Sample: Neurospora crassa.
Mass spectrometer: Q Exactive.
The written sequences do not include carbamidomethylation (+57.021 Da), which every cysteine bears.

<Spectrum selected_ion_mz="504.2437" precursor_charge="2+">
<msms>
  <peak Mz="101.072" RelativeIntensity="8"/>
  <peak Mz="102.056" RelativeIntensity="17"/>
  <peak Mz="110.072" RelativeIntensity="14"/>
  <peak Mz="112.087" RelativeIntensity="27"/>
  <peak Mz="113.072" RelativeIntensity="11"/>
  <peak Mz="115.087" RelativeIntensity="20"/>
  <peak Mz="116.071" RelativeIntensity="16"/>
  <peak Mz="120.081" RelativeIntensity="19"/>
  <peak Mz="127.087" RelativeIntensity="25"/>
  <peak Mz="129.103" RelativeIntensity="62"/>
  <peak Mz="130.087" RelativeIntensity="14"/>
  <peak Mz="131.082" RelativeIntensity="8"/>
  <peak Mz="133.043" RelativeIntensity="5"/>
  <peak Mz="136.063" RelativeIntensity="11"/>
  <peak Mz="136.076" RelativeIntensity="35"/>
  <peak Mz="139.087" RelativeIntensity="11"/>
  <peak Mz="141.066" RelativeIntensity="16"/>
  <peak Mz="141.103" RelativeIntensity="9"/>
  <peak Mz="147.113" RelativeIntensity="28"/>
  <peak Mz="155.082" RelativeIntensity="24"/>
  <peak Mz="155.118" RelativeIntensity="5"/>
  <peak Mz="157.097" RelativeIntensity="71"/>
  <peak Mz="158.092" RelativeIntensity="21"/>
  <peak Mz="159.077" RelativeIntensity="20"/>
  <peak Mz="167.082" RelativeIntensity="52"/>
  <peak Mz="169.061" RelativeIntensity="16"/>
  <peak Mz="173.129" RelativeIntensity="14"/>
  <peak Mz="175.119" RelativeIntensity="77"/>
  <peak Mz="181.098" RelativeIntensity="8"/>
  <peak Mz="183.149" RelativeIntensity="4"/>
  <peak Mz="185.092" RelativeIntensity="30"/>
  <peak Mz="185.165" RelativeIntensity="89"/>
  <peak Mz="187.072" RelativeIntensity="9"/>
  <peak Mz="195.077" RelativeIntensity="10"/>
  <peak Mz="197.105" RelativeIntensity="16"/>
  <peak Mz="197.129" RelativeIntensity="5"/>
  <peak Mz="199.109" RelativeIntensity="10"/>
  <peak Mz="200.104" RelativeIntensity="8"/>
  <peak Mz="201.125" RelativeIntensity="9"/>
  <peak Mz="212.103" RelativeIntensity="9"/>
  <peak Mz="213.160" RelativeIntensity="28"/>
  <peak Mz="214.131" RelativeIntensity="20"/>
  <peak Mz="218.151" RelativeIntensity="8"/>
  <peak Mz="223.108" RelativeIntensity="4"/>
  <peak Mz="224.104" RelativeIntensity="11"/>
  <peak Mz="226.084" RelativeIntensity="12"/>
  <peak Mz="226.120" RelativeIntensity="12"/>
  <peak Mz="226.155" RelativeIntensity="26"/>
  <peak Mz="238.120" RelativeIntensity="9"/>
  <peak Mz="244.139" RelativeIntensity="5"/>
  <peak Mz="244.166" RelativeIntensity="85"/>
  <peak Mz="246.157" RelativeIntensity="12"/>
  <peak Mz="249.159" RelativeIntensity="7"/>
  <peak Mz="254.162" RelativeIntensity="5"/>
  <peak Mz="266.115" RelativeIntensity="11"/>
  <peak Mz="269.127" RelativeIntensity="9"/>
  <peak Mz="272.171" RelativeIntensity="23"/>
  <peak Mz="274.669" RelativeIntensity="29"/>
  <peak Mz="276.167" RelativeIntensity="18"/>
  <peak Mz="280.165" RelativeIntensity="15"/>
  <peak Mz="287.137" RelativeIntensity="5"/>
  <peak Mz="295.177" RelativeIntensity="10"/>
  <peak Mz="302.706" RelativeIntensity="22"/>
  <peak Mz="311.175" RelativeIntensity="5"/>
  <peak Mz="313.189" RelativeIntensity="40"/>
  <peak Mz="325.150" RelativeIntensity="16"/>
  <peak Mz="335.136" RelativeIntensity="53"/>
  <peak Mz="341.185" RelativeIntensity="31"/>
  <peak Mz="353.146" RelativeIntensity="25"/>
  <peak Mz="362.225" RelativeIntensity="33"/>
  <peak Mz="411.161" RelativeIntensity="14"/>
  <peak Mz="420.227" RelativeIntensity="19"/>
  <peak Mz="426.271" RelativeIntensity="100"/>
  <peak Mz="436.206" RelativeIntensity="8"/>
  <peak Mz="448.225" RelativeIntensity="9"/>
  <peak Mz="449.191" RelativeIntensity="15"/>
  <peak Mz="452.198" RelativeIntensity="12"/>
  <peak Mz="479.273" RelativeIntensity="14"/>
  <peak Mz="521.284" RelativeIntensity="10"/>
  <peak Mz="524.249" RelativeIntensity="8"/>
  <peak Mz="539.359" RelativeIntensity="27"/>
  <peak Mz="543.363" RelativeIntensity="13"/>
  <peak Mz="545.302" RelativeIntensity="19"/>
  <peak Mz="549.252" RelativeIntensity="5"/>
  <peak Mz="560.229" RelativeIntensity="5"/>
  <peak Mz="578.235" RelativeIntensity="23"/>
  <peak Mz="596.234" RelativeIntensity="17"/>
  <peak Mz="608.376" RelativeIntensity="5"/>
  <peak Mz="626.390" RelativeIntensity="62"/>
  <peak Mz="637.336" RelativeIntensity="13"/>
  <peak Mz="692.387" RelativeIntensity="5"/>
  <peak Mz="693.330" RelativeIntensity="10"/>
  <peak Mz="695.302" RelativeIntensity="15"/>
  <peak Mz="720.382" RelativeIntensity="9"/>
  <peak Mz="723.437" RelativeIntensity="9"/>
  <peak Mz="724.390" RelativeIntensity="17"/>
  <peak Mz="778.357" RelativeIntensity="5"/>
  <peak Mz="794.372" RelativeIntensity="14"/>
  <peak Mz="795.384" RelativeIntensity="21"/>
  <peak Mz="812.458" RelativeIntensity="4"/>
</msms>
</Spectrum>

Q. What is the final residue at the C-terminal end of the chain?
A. Lysine [K].

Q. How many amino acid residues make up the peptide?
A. Residues: 9.

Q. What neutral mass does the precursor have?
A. Neutral mass = 2 × (m/z − 1.00728) = 1006.473 Da.

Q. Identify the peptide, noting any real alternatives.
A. EGPSLLS[Phospho]PK (prob. 0.99)

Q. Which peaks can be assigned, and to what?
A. a1 (102.06), y1-18 (129.10), y1-17 (130.09), y1 (147.11), a2 (159.08), b2-18 (169.06), b2 (187.07), y2-18 (226.16), y2 (244.17), b3-18 (266.12), y3-98 (313.19), b4-18 (353.15), y7-98(2+) (362.23), y3 (411.16), y4-98 (426.27), y4 (524.25), y5-98 (539.36), y6-98 (626.39), y5 (637.34), y7-98 (723.44)

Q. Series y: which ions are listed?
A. y1, y2, y3, y4 and y5.